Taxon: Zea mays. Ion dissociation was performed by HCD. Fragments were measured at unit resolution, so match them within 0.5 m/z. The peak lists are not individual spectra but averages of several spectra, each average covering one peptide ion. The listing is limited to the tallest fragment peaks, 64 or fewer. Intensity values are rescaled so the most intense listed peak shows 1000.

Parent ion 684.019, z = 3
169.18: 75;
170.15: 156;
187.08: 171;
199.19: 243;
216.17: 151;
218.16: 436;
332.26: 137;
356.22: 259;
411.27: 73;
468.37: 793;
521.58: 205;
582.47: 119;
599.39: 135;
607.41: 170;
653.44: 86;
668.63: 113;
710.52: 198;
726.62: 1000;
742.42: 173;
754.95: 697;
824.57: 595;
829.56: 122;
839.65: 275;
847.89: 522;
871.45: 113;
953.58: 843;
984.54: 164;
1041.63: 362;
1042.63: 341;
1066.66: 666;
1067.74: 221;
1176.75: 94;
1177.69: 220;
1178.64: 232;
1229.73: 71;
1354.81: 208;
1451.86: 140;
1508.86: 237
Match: LEIWGPC(cam)QLENEIHIAK (very strong)
Modifications: carbamidomethylation on C7; Molecular formula: C92H144N24O27S; Matched intensity: 69%; Residues the ladder does not order: L1-I3, C7-Q8, E12-I13, H14-I15, A16-K17
Peaks accounted for:
* 218.16 = y2
* 468.37 = y4
* 710.52 = y6
* 824.57 = y7
* 953.58 = y8
* 1066.66 = y9
* 1354.81 = y11
* 1451.86 = y12
* 726.62 = y12²⁺
* 1508.86 = y13
* 754.95 = y13²⁺
* 847.89 = y14²⁺
* 356.22 = b3
* 599.39 = b5
* 984.54 = b8
* 1176.75 = y10-H2O
* 1177.69 = y10-NH3
* 1067.74 = y9 isotope